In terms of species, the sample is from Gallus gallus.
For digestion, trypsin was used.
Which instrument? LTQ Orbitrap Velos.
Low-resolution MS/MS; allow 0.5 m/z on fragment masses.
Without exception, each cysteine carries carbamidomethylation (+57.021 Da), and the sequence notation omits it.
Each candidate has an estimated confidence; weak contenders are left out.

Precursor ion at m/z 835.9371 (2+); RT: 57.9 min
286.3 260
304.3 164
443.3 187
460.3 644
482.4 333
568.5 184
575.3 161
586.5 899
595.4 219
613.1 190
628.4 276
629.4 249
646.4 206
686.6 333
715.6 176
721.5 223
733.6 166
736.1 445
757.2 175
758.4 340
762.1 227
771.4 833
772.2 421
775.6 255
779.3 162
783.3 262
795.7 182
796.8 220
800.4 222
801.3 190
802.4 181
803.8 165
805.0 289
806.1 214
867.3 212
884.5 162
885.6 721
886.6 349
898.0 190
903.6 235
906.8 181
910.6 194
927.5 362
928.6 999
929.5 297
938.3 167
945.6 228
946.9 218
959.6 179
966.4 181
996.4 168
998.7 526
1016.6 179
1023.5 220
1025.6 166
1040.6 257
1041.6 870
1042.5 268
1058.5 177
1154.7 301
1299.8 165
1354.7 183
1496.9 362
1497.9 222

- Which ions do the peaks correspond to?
  - y2, 304.3
- y3, 460.3
- y4, 575.3
- y5, 646.4
- y6, 775.6
- y8, 945.6
- y9, 1058.5
- y10^2, 586.5
- y12^2, 686.6
- y13^2, 736.1
- y14^2, 771.4
- b8, 783.3
- b10, 1025.6
- b14, 1496.9
- y2-H2O, 286.3
- y3-NH3, 443.3
- y5-H2O, 628.4
- y6-NH3, 758.4
- y9-H2O, 1040.6
- y12-NH3, 1354.7
- b5-H2O, 482.4
- b6-H2O, 595.4
- b14+i, 1497.9

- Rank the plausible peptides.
  EAVAEILGIEADRER [0.99]

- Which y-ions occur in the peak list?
  y2, y3, y4, y5, y6, y8, y9, y10, y12, y13 and y14.

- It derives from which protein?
  Translin (TSN, P79769), residues 117 to 131.